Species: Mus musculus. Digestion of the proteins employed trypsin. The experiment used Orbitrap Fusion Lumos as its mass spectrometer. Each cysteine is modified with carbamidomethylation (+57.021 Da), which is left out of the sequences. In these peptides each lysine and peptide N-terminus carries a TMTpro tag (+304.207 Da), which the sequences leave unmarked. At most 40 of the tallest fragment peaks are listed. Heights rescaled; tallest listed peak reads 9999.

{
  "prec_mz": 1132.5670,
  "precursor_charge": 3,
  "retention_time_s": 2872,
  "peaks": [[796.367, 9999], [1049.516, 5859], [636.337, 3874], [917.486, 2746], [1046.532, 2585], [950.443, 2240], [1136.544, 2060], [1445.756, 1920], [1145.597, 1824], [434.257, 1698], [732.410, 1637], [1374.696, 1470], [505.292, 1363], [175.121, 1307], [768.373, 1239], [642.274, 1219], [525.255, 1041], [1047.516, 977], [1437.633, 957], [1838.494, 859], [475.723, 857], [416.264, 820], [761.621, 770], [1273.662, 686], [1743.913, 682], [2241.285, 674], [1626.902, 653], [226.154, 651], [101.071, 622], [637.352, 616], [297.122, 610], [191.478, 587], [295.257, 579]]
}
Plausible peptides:
1. EAMCPGVSGEDSSLLLATQVEGQTTNLQR (99%)
Bond coverage: 17 of 28
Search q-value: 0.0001
From protein: Junction plakoglobin (Jup, Q02257)
Protein's organism: Mus musculus
Peak annotations:
101.071	immonium Q
175.121	y1
416.264	y3
434.257	b1
505.292	b2
636.337	b3
732.410	y6
768.373	a4
796.367	b4
917.486	y8
950.443	b6
1046.532	y9
1049.516	b7
1136.544	b8
1145.597	y10
1273.662	y11
1374.696	y12
1437.633	b11
1445.756	y13